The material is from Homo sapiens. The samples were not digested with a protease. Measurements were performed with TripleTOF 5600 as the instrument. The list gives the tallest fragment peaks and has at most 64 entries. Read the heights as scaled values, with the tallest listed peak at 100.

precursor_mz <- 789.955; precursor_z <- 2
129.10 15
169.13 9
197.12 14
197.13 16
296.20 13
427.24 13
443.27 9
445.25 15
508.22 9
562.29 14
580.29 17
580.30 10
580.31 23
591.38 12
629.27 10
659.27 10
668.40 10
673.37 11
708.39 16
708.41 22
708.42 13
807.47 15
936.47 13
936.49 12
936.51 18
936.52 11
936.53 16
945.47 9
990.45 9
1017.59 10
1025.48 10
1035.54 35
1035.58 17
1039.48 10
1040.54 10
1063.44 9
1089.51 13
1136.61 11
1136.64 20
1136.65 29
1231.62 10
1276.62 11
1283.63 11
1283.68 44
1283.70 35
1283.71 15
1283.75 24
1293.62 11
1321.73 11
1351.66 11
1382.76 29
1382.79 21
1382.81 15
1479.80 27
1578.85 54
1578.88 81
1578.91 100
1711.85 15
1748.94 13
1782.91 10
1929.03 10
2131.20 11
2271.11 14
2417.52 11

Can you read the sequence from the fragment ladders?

For precursor m/z 789.955 and charge 2+: neutral mass 1577.895 Da.

In the y series, reading runs from the C-terminus and begins at water plus a proton (19.018):
y? 580.31: +561.29 = a gap that this step does not resolve
y? 708.41: +128.10 = K
y? 807.47: +99.06 = V
y? 936.52: +129.05 = E
y? 1035.58: +99.06 = V
y? 1136.64: +101.06 = T
y? 1283.70: +147.06 = F
y? 1382.76: +99.06 = V
y? 1479.80: +97.04 = P
Interval from the last y ion to the full peptide (MH+): 99.10 = V

Series: b; read from: N-terminus; start: a proton (1.007):
b2 197.13: +196.12 = a gap that fits P + V (order open)
b3 296.20: +99.07 = V
b4 443.27: +147.07 = F

Result: VPVFTVEVK[gap 561.29], incomplete where a mass is shown.

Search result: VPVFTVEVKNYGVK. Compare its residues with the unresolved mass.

The gap of 561.29 is NYGVK, calculated 561.291.
Calculated mass 1577.882 Da; observed 1577.895 Da.

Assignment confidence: almost certain
Interpreted peaks: [(129.10, "y1-H2O"), (169.13, "a2"), (197.13, "b2"), (296.20, "b3"), (443.27, "b4"), (445.25, "int. PVFT"), (580.31, "y5"), (673.37, "int. PVFTVE"), (708.39, "b13-NH3^2+"), (708.41, "y6"), (807.47, "y7"), (936.52, "y8"), (1017.59, "y9-H2O"), (1035.58, "y9"), (1136.64, "y10"), (1283.70, "y11"), (1382.76, "y12"), (1479.80, "y13"), (1578.88, "precursor")]